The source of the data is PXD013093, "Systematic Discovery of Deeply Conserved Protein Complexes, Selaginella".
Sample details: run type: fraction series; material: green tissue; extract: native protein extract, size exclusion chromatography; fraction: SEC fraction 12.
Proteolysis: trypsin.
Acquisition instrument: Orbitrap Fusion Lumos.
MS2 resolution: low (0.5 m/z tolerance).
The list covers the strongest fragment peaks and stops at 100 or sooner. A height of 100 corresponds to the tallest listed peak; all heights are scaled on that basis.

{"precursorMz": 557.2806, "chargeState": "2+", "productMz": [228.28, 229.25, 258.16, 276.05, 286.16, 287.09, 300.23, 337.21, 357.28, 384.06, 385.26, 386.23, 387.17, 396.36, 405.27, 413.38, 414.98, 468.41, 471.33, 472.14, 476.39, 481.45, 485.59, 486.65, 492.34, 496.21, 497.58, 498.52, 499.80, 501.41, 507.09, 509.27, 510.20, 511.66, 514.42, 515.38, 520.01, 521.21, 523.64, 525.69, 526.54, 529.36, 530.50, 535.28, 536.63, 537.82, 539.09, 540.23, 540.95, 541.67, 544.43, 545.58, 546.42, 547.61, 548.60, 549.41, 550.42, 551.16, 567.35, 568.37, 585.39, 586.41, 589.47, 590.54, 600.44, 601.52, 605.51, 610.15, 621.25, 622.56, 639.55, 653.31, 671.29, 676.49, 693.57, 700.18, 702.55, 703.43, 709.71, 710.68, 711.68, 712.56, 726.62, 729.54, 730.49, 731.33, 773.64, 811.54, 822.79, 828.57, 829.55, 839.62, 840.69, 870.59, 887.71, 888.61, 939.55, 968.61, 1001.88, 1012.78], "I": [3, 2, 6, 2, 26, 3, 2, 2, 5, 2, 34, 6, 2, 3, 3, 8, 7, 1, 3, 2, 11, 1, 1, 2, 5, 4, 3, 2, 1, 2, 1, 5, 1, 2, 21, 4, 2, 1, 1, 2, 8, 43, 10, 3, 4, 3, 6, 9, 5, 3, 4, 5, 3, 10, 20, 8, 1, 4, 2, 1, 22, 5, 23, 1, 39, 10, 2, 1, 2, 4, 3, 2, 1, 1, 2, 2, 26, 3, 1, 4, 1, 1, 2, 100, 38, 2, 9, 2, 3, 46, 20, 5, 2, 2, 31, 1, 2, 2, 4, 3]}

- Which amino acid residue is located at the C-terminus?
  Arginine, written R.

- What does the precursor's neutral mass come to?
  By the relation M = (m/z − 1.00728) × 2, M is 1112.547 Da.

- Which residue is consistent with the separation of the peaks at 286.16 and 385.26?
  Difference 99.10, in line with valine (V) (residue mass 99.07).

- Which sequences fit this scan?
  DGLVEAPEGAR - 0.99

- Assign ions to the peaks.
  y5 at 529.36; y6 at 600.44; y7 at 729.54; y8 at 828.57; b3 at 286.16; b4 at 385.26; b5 at 514.42; b6 at 585.39; y2-H2O at 228.28; b6-H2O at 567.35; a3 at 258.16; a4 at 357.28; precursor-H2O^2 at 548.60; b4 isotope at 386.23; b5 isotope at 515.38; y5 isotope at 530.50; b6 isotope at 586.41; y6 isotope at 601.52; y7 isotope at 730.49; y8 isotope at 829.55